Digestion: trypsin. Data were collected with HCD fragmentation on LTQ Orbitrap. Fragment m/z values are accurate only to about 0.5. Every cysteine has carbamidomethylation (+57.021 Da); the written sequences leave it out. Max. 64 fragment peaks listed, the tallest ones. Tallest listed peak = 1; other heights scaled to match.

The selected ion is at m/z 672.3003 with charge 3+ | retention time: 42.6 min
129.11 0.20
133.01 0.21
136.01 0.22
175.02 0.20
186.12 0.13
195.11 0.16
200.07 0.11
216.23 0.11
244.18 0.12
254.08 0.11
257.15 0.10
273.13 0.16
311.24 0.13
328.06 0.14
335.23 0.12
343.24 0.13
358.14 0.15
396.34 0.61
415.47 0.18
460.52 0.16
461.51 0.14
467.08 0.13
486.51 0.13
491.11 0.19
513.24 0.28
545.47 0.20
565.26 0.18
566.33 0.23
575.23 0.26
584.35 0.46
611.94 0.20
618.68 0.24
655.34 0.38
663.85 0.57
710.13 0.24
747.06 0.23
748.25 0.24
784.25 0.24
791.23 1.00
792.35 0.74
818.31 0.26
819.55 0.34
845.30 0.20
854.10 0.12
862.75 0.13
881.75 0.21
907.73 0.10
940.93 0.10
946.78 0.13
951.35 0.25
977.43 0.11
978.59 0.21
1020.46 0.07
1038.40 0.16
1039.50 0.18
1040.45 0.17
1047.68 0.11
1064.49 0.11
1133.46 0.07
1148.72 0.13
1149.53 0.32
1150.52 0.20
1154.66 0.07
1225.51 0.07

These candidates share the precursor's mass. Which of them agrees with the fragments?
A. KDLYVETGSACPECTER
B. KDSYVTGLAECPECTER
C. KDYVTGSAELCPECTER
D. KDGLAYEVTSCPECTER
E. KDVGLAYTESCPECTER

E, sequence KDVGLAYTESCPECTER. Matched b and y ions per candidate: 8 for A, 7 for B, 9 for C, 9 for D and 14 for E.

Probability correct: 99%
Annotated peaks:
136.01  imm. Y
175.02  y1
244.18  b2
257.15  b5++
343.24  b3
396.34  y6++
513.24  b5
565.26  y4
566.33  b6-H2O
584.35  y9++ or b6
791.23  y6
951.35  y7
977.43  b9
1020.46  y8-H2O
1038.40  y8
1064.49  b10